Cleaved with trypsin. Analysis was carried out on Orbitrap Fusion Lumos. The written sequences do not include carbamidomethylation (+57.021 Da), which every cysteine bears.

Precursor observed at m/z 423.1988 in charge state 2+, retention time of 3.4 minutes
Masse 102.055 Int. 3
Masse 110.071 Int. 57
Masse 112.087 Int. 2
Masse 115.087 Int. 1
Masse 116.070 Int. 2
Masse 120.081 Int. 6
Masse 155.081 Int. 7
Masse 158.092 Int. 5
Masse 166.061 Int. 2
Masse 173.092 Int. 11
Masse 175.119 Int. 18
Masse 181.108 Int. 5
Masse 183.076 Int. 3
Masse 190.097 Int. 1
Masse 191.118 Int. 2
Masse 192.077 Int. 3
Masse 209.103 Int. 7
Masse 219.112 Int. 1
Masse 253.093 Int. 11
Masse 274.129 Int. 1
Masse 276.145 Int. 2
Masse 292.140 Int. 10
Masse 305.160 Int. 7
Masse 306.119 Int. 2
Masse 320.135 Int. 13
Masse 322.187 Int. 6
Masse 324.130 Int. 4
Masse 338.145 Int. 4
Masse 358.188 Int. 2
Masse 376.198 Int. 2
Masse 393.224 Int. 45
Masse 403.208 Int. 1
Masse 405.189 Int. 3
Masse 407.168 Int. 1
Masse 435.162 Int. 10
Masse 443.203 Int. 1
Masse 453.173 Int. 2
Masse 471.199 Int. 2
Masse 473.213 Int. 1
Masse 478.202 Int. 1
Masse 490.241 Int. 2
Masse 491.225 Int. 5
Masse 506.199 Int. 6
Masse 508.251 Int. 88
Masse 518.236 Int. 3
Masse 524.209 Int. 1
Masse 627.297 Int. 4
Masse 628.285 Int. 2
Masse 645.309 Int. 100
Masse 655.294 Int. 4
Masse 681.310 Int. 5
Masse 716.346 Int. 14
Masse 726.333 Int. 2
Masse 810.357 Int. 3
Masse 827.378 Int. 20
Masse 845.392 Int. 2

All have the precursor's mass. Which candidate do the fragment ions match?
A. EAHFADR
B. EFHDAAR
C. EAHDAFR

C (EAHDAFR).

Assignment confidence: near certain
Marked peaks: 645.309 [y5], 508.251 [y4], 110.071 [imm(H)], 393.224 [y3], 175.119 [y1], 716.346 [y6], 320.135 [b3-H2O], 253.093 [internal-HD], 173.092 [a2], 435.162 [b4-H2O], 305.160 [y2-NH3], 209.103 [internal-AH], 322.187 [y2], 120.081 [imm(F)], 506.199 [b5-H2O], 158.092 [y1-NH3], 181.108 [internal-AH-CO], 491.225 [y4-NH3], 324.130 [internal-AHD], 338.145 [b3], 627.297 [y5-H2O], 183.076 [b2-H2O], 102.055 [a1], 471.199 [internal-HDAF], 490.241 [y4-H2O], 628.285 [y5-NH3], 376.198 [y3-NH3], 845.392 [precursor], 112.087 [imm(R-NH3)], 191.118 [internal-AF-CO], 453.173 [b4], 524.209 [b5], 219.112 [internal-AF]